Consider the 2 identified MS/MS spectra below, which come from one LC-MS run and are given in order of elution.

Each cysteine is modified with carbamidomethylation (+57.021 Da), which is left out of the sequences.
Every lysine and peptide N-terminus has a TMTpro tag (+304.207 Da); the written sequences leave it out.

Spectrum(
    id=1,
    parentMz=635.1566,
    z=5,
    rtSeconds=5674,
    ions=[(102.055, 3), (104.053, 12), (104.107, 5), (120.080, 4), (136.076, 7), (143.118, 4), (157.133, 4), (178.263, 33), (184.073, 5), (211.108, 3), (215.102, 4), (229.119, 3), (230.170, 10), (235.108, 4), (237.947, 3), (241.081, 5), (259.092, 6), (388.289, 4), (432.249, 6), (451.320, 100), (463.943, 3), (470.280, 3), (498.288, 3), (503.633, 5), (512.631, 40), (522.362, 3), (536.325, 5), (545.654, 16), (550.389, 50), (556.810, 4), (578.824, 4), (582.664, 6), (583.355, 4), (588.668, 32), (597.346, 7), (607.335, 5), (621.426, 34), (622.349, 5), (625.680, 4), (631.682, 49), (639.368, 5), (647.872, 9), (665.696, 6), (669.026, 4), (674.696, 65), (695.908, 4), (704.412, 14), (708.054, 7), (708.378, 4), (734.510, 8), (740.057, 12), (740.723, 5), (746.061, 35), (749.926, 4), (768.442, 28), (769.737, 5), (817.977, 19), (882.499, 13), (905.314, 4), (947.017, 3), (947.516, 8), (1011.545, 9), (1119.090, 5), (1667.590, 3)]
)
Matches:
1. RPIAQWHTLQVEEEVDAMLAVK	secure
Peak annotations: y1 at 451.320, b14^3 at 674.696, y2 at 550.389, b13^3 at 631.682, b10^3 at 512.631, b16^3 at 746.061, y3 at 621.426, b12^3 at 588.668, b10^2 at 768.442, b11^2 at 817.977, b11^3 at 545.654, b9^2 at 704.412, b12^2 at 882.499, immonium M at 104.053, b14^2 at 1011.545, b8^2 at 647.872, y4 at 734.510, b7^2 at 597.346, int EE at 259.092, b8^3 at 432.249, int EE-H2O at 241.081, b17^3 at 769.737, int VD at 215.102, immonium E at 102.055, b13^2 at 947.017, int VE-H2O at 211.108, int VE at 229.119

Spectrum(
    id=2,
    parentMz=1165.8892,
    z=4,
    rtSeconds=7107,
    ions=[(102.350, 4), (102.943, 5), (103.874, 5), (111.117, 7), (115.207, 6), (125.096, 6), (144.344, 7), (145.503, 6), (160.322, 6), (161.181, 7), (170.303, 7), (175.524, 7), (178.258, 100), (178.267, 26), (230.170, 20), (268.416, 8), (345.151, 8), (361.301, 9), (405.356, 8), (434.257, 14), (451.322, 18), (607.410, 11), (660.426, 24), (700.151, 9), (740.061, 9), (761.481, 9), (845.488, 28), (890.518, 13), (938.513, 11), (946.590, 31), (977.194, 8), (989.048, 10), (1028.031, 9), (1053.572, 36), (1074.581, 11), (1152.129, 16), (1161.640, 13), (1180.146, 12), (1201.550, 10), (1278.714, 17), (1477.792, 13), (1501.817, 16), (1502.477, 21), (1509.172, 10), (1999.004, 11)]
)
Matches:
1. ELLTEFGYKGEETPVIVGSALCALEQRDPELGVK	probable
Peak annotations: b13^2 at 1053.572, y6 at 946.590, b9^2 at 845.488, b3 at 660.426, y1 at 451.322, b22^2 at 1501.817, b1 at 434.257, b5 at 890.518, y25-NH3^2 at 1477.792, prec-NH3^4 at 1161.640, y19^2 at 1180.146, y3 at 607.410, b11^2 at 938.513, b4 at 761.481

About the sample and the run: This one is from Mus musculus. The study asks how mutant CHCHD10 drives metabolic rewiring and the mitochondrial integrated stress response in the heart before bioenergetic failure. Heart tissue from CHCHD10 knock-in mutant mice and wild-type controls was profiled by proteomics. Experimental condition: material: heart. Proteolysis was carried out with trypsin. Precursors were fragmented using HCD; instrument: Orbitrap Fusion Lumos.